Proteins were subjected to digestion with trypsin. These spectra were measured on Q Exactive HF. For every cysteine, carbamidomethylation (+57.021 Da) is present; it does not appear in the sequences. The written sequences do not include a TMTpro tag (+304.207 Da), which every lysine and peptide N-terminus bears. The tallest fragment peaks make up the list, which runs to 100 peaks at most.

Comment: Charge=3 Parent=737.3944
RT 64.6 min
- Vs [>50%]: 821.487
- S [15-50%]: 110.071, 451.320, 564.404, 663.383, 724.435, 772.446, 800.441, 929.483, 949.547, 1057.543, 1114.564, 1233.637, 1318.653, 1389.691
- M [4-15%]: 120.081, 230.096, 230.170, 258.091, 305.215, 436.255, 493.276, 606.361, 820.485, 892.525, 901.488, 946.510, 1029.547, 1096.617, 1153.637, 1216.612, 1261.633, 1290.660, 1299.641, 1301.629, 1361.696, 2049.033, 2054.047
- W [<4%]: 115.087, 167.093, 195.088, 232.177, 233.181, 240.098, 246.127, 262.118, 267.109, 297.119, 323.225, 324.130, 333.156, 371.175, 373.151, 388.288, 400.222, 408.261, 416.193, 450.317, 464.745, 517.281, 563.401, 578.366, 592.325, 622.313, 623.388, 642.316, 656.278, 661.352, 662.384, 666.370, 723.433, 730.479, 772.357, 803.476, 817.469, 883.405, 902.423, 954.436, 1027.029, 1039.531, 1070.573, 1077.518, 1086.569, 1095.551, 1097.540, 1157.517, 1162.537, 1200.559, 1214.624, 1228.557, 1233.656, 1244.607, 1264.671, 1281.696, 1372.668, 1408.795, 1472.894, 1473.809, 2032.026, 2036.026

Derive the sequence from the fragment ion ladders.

The 3+ precursor ion, m/z 737.3944, has neutral mass 2209.161 Da.

With water plus a proton (19.018) as the starting point, the y ladder from the C-terminus reads:
y1 451.320: +432.302 = K(+304.21)
y2 564.404: +113.084 = L/I
y3 724.435: +160.031 = C(+57.02)
y4 821.487: +97.052 = P
y5 892.525: +71.038 = A
y6 949.547: +57.022 = G
y7 1096.617: +147.070 = F
y8 1153.637: +57.020 = G
y9 1281.696: +128.059 = Q
Delta mass, final y ion to intact peptide (MH+): 928.47 = a stretch of undetermined residues

b ladder, starting at 1.007 for a proton, read from the N-terminus:
b1 436.255: +435.248 = M with the terminal +304.21
b2 493.276: +57.021 = G
b3 606.361: +113.085 = L/I
b4 663.383: +57.022 = G
b5 800.441: +137.058 = H
b6 929.483: +129.042 = E
b7 1057.543: +128.060 = Q
b8 1114.564: +57.021 = G
b9 1261.633: +147.069 = F
b10 1318.653: +57.020 = G
b11 1389.691: +71.038 = A

Match: MGLGHEQGFGAPCLK, calculated mass 2209.163 Da. Note that the steps do not separate L from I.

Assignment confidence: 99%
Assigned peaks: 451.320 is y1; 564.404 is y2; 724.435 is y3; 821.487 is y4; 892.525 is y5; 949.547 is y6; 1096.617 is y7; 1153.637 is y8; 1281.696 is y9; 436.255 is b1; 493.276 is b2; 606.361 is b3; 663.383 is b4; 800.441 is b5; 929.483 is b6; 1057.543 is b7; 1114.564 is b8; 1261.633 is b9; 1318.653 is b10; 1389.691 is b11; 803.476 is y4-18; 1264.671 is y9-17; 1039.531 is b7-18; 1097.540 is b8-17; 1244.607 is b9-17; 622.313 is b9-18(2+); 1301.629 is b10-17; 1372.668 is b11-17; 408.261 is a1; 578.366 is a3; 772.446 is a5; 901.488 is a6; 1029.547 is a7; 1086.569 is a8; 1233.637 is a9; 1290.660 is a10; 1361.696 is a11; 167.093 is int(GH-28); 195.088 is int(GH); 230.096 is int(PC-28); 258.091 is int(PC); 262.118 is int(GFG); 267.109 is int(HE); 324.130 is int(GHE); 333.156 is int(QGF); 371.175 is int(PCL); 110.071 is Imm-H; 120.081 is Imm-F; 305.215 is tag ion